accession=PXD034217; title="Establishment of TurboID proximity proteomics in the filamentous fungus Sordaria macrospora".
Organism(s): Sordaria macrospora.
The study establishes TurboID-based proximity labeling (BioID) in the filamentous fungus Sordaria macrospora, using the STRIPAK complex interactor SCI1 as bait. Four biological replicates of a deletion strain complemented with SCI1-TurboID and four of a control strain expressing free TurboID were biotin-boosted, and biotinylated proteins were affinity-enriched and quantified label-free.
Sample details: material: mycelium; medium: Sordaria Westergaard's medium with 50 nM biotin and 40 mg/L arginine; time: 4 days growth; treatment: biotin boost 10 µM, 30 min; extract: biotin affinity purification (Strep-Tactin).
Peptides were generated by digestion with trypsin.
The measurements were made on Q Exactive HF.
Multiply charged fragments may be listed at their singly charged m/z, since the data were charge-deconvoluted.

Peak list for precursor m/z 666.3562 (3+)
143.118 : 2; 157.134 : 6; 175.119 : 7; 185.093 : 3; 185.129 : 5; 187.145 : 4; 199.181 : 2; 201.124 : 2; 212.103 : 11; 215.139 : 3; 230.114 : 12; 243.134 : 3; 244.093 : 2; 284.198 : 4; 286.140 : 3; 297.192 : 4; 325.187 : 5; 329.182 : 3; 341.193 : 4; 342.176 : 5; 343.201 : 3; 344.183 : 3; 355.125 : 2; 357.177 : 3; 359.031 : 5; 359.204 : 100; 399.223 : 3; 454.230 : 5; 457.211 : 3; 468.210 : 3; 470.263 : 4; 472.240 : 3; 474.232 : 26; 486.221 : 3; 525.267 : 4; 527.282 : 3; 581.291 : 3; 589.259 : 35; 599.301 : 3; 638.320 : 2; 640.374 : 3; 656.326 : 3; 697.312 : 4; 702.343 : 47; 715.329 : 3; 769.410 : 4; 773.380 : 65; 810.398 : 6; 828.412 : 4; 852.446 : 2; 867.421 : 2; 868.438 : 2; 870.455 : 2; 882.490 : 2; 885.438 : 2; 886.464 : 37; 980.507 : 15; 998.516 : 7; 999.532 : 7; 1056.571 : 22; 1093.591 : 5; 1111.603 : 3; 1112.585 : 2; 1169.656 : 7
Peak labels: y1 175.12, y3 359.20, y4 474.23, y5 589.26, y6 702.34, y7 773.38, y8 886.46, y10 1056.57, y11 1169.66, b3 230.11, b4 343.20, b5 472.24, b8 715.33, b9 828.41, b11 998.52, b12 1111.60, y3-H2O 341.19, y3-NH3 342.18, b3-H2O 212.10, b4-H2O 325.19, b5-H2O 454.23, b6-H2O 525.27, b8-H2O 697.31, b9-H2O 810.40, b11-H2O 980.51, b12-H2O 1093.59, int(LA-CO) 157.13, int(PS) 185.09, int(LA) 185.13, int(TL-CO) 187.15, int(TL) 215.14, int(LE) 243.13, int(AGD) 244.09, int(ILG) 284.20, int(GDI) 286.14, int(TLE) 344.18, int(AGDI) 357.18, int(GDIL) 399.22
Candidate sequences:
  GATLEAGDILGILALDDPSR	99%
Formula: C86H145N23O31
Calculated monoisotopic mass: 1996.0477 Da
Mass error: -0.5 ppm
Matched intensity: 87%
Bonds covered: 14 of 19
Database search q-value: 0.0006
Precursor neutral mass: 1996.047 Da
Cleavage: one end was not made by the enzyme
Order not shown by the fragments: G1-T3, A6-D8, P18-S19